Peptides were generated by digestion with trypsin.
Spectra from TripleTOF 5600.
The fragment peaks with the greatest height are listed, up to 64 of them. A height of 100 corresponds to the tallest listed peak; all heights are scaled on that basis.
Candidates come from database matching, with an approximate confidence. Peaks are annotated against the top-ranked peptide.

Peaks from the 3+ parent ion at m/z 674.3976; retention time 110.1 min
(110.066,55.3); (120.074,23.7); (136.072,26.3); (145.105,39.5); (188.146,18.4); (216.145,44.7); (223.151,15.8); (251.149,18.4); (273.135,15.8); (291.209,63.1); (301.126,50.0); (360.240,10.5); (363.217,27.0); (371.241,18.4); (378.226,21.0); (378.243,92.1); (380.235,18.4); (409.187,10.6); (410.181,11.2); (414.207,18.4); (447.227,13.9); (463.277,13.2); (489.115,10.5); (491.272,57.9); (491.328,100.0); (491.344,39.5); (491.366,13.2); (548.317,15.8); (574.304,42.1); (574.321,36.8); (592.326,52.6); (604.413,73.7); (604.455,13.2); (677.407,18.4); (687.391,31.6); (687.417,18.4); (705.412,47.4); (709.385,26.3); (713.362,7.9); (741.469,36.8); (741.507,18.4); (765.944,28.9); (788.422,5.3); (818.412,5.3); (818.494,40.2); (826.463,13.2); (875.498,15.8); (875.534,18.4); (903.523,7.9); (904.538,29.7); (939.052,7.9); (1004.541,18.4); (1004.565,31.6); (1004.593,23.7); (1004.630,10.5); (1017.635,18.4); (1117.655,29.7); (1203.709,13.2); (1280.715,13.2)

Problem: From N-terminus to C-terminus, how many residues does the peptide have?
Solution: The peptide is 15 residues long.

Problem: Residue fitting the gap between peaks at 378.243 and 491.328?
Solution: The match is leucine or isoleucine (L/I): gap 113.085, residue mass 113.084.

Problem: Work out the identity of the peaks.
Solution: 216.145 -> b1, 251.149 -> int HI, 360.240 -> y2-H2O, 363.217 -> b2, 371.241 -> y5²⁺, 378.243 -> y2, 463.277 -> a3, 491.272 -> b3, 491.328 -> y3, 574.304 -> b4-H2O, 592.326 -> b4, 604.413 -> y4, 677.407 -> a5, 687.391 -> b5-H2O, 705.412 -> b5, 709.385 -> b11²⁺, 741.469 -> y5, 765.944 -> y12²⁺, 818.494 -> b6, 875.498 -> b7, 903.523 -> y14²⁺, 904.538 -> y6, 1004.565 -> b8, 1017.635 -> y7, 1117.655 -> b9, 1203.709 -> y9, 1280.715 -> b10

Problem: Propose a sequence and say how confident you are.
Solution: (itraq4)-AFQTILGEIYHIISK(itraq4)
Confidence: high, 99%
Other candidates: n/a

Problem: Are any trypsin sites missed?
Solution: The peptide contains none.